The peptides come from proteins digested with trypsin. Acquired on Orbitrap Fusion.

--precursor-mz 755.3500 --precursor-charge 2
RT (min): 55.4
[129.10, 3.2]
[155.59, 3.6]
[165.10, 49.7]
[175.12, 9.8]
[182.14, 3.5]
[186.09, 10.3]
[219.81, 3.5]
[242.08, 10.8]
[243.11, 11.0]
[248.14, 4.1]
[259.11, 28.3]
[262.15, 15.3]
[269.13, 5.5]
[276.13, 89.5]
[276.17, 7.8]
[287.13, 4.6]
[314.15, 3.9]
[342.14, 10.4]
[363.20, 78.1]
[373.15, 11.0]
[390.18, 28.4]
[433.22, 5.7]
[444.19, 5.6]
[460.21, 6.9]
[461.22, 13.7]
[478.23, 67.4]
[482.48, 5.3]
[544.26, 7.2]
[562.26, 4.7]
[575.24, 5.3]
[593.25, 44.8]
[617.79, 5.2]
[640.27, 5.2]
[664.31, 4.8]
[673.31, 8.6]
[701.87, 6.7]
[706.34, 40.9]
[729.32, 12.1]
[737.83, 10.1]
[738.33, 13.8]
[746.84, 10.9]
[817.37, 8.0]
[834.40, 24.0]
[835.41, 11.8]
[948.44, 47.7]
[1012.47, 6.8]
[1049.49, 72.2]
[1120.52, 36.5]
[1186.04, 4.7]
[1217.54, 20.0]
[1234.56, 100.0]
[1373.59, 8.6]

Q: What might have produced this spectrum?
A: FQNATNQLDN[Deamidated]TSR
Assignment confidence: high, 99%

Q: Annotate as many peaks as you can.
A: 1234.56 y11; 276.13 b2; 363.20 y3; 1049.49 y9; 478.23 y4; 948.44 y8; 593.25 y5; 706.34 y6; 1120.52 y10; 390.18 b3; 259.11 b2-NH3; 834.40 y7; 1217.54 y11-NH3; 262.15 y2; 461.22 b4; 373.15 b3-NH3; 243.11 internal QN; 746.84 p-NH3 2+; 186.09 internal NA; 175.12 y1; 673.31 y12-NH3 2+; 817.37 y7-NH3; 544.26 b5-H2O; 433.22 a4; 444.19 b4-NH3; 269.13 internal NAT-H2O; 575.24 y5-H2O; 617.79 y11 2+; 287.13 internal NAT; 248.14 a2; 314.15 internal QNA

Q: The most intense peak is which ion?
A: m/z 1234.56 is identified as y11, representing the last 11 residues (NATNQLDNTSR), charge 1+.

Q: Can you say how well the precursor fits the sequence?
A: The theoretical value, m/z 755.3501, yields a relative error of -0.1 ppm.